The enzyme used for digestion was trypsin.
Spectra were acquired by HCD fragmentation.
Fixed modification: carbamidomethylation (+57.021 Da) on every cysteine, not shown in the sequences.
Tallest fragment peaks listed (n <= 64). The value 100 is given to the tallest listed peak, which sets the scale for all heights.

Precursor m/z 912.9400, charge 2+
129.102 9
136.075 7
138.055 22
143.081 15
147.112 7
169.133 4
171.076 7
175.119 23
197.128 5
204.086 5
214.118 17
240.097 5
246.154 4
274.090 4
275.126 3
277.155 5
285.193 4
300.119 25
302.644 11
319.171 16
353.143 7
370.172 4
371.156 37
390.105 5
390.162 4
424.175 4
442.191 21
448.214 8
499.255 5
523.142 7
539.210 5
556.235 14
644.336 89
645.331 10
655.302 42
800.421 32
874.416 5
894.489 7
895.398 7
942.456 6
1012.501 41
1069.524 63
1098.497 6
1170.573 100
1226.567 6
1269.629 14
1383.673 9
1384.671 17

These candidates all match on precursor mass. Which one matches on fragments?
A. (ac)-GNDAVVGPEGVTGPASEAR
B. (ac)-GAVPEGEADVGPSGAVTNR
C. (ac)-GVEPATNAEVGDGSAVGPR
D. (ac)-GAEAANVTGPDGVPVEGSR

Option: D; peptide: (ac)-GAEAANVTGPDGVPVEGSR. The b and y ions that match come to 4 for A, 2 for B, 1 for C and 16 for D.

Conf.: 99%
Fragment annotation: 143.081 a2+ | 169.133 internal VP-CO | 171.076 b2+ | 175.119 y1+ | 197.128 internal VP | 214.118 internal NV | 300.119 b3+ | 319.171 y3+ | 353.143 b4-H2O+ | 371.156 b4+ | 442.191 b5+ | 448.214 y4+ | 539.210 b6-NH3+ | 556.235 b6+ | 644.336 y6+ | 655.302 b7+ | 800.421 y8+ | 1012.501 y10+ | 1069.524 y11+ | 1170.573 y12+ | 1269.629 y13+ | 1383.673 y14+